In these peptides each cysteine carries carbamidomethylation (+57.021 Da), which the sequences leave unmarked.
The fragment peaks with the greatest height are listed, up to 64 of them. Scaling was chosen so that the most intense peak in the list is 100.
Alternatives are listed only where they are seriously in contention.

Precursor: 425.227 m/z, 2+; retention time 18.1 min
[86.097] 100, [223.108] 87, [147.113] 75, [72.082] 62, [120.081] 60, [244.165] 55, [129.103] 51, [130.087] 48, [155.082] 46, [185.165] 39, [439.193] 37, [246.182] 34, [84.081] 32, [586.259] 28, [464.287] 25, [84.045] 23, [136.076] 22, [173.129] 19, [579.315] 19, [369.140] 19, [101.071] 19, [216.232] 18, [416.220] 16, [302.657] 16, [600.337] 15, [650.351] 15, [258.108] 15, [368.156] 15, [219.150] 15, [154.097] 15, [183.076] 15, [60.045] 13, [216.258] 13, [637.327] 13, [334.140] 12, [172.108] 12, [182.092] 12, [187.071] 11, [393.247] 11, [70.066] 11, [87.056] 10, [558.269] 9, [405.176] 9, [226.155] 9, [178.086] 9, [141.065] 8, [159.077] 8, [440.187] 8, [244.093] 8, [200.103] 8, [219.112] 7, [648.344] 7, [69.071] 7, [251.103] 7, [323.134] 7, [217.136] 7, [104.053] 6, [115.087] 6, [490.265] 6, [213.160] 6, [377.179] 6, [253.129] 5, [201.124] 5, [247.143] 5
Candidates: {"QAADAFVK": "99%"}
Monoisotopic mass: 848.4392 Da | Explained intensity: 54% | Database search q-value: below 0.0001 | Precursor neutral mass: 848.439 Da
Interpreted peaks: {"147.113": "y1", "72.082": "imm(V)", "120.081": "imm(F)", "129.103": "y1-H2O", "130.087": "y1-NH3", "439.193": "b5-H2O", "246.182": "y2", "84.081": "imm(K-NH3)", "586.259": "b6-H2O", "464.287": "y4", "84.045": "imm(Q-NH3)", "579.315": "y5", "369.140": "b4-NH3", "101.071": "a1", "416.220": "precursor-H2O++", "650.351": "y6", "258.108": "AAD internal", "368.156": "b4-H2O", "219.150": "FV-CO internal", "183.076": "b2-NH3", "334.140": "DAF internal", "172.108": "a2", "182.092": "b2-H2O", "187.071": "AD internal", "393.247": "y3", "405.176": "ADAF internal", "159.077": "AD-CO internal", "200.103": "b2", "219.112": "AF internal", "253.129": "b3-H2O", "247.143": "FV internal"}

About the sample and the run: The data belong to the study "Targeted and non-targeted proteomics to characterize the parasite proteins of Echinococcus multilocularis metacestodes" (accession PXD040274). Sample from Echinococcus multilocularis. The study characterises the proteome of in vitro grown Echinococcus multilocularis metacestodes, comparing vesicle tissue, vesicle fluid and conditioned culture medium, plus vesicle fluid from infected mice, and uses targeted proteomics to follow uptake of HA-tagged antigen B subunits. Sample details: material: metacestode vesicle tissue; method: nanoLC C18, Q Exactive, data-dependent label-free. The digest was prepared with trypsin. Acquired with HCD fragmentation.